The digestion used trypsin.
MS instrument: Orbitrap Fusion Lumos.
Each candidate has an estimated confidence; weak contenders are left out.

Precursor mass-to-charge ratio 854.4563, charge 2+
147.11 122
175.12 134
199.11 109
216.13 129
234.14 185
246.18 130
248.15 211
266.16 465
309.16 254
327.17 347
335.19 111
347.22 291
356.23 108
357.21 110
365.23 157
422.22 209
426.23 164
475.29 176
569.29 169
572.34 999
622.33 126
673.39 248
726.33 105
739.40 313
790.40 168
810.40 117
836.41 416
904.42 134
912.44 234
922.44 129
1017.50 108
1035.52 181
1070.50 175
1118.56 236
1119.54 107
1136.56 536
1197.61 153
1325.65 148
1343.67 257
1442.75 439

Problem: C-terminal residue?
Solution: The residue is lysine (K).

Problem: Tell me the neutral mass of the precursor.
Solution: Mass (neutral) 1706.898 Da, computed as (m/z − 1.00728) × 2.

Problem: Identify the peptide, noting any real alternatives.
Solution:
1. HKVEQGNELTPTQVK [99%]

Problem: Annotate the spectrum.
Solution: 572.34 = y5; 1136.56 = b10; 266.16 = b2; 1442.75 = y13; 327.17 = PTQ internal; 347.22 = b3-H2O; 1343.67 = y12; 309.16 = PTQ-H2O internal; 673.39 = y6; 1118.56 = b10-H2O; 248.15 = b2-H2O; 1035.52 = b9; 475.29 = y4; 426.23 = PTQV internal; 365.23 = b3; 1197.61 = y11-NH3; 904.42 = b8-H2O; 246.18 = y2; 922.44 = b8; 622.33 = b5; 357.21 = y3-NH3; 199.11 = TP internal; 356.23 = y3-H2O; 1119.54 = b10-NH3